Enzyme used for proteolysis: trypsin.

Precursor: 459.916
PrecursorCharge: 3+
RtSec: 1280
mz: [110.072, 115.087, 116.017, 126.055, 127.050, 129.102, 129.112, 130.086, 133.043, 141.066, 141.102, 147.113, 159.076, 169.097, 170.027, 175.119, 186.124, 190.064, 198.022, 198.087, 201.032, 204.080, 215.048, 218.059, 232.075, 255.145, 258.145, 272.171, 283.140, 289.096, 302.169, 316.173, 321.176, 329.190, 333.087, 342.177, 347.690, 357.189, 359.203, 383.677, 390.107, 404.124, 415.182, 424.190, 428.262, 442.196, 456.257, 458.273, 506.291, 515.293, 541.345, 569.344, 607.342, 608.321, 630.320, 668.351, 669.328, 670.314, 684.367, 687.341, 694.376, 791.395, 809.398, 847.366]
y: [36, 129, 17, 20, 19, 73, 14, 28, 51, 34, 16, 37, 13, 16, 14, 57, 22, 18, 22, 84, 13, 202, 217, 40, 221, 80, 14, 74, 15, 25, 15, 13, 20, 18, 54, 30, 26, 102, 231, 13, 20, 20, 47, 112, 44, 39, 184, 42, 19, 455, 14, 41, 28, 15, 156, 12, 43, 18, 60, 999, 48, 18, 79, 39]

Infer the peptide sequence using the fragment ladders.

Converting the precursor at m/z 459.916 (3+) to neutral mass gives 1376.726 Da.

Reading from the C-terminal end, the y series starts at water plus a proton (19.018):
y1 147.113: +128.095 = K
y3 321.176: +174.063 = maybe S + S
y4 506.291: +185.115 = K(+57.02)
y5 607.342: +101.051 = T
y6 694.376: +87.034 = S
y7 809.398: +115.022 = D
What remains between the final y ion and the whole peptide (MH+)? 568.34 = unidentified residues

In the b series, reading runs from the N-terminus and begins at a proton (1.007):
b? 357.189: +356.182 = unidentified residues
b? 456.257: +99.068 = V
b? 569.344: +113.087 = L/I
b? 684.367: +115.023 = D

Sequence with mass gaps: (356.182 Da)VLDSTK[+57.0215](174.063 Da)K. I and L are not distinguished.

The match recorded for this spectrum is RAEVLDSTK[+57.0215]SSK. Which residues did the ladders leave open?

356.182: RAE, 356.181 by calculation
174.063: SS, 174.064 by calculation
The whole peptide comes to 1376.726 Da, against 1376.726 measured.

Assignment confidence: highly likely
Ions assigned: b4 456.257; b3 357.189; y7 809.398; y1-H2O 129.102; b6 684.367; y6 694.376; a4 428.262; b5 569.344; y1 147.113; y5 607.342; y1-NH3 130.086; y6^2+ 347.690; y3 321.176; y4 506.291; a3 329.190; y7-H2O 791.395; a1 129.112; a5 541.345